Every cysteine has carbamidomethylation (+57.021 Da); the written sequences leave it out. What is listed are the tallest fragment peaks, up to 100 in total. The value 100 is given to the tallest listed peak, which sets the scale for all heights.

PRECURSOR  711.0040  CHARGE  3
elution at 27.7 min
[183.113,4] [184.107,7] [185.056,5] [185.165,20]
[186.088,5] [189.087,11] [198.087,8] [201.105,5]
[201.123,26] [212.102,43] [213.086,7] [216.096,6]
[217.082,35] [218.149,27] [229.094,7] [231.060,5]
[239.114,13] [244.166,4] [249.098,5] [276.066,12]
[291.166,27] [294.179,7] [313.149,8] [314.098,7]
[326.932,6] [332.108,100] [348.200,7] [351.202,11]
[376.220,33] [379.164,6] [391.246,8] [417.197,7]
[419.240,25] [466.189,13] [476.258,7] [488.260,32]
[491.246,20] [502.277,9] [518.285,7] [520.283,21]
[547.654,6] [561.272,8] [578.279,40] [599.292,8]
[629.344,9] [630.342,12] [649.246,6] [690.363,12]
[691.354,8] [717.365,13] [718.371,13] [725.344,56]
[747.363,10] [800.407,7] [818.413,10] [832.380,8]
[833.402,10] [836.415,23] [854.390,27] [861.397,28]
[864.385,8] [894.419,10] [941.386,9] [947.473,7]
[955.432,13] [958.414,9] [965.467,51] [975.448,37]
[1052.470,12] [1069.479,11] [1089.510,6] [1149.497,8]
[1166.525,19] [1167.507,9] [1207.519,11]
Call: APLHTSTQEPNTEFSDSAAK (secure)
Chemical formula: C90H139N25O35; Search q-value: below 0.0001; Source protein: Adenylate cyclase (LMXM_33_1230, E9B4U6); Taxon: Leishmania mexicana; Precursor neutral mass: 2129.990 Da
Peak labels: {"y2": 218.15, "y4": 376.22, "y5": 491.25, "y6": 578.28, "y7": 725.34, "y8": 854.39, "y9": 955.43, "y10": 1069.48, "y11": 1166.53, "b4": 419.24, "b5": 520.28, "b8": 836.42, "b9": 965.47, "y2-NH3": 201.12, "y10-NH3": 1052.47, "y11-NH3": 1149.50, "b5-H2O": 502.28, "b7-H2O": 690.36, "b8-H2O": 818.41, "b9-H2O": 947.47, "a4": 391.25, "int. PNT": 313.15, "int. PLH": 348.20}

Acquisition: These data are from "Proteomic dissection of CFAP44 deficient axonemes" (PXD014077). Organism(s): Leishmania mexicana MHOM/GT/2001/U1103. Sample details: strain: MHOM/GT/2001/U1103 Cas9 T7; material: flagellar skeletons (axonemes) of promastigotes; genotype: parental (Cas9 T7); extract: detergent- and salt-insoluble flagellar skeleton fraction. The peptides come from proteins digested with trypsin. Spectra from Q Exactive, fragmentation method HCD.